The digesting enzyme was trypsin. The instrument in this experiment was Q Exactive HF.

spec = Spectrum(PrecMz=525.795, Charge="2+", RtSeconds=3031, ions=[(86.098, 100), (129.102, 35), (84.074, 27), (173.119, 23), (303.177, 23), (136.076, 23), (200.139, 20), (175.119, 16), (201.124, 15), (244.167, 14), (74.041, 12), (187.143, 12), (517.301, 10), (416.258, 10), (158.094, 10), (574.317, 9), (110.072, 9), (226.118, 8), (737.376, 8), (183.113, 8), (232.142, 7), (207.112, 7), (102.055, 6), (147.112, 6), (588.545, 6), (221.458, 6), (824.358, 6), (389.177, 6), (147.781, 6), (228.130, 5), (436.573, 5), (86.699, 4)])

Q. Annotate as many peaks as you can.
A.
147.112 → y1
244.167 → y2
574.317 → y5
737.376 → y6
201.124 → b2
129.102 → y1-H2O
228.130 → y4-H2O^2
183.113 → b2-H2O
86.098 → immonium L/I
136.076 → immonium Y

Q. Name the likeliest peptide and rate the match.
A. LSLYTQTPK
Estimated confidence: 0.99

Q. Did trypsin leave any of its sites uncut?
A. There are none.

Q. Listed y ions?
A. y1, y2, y5 and y6.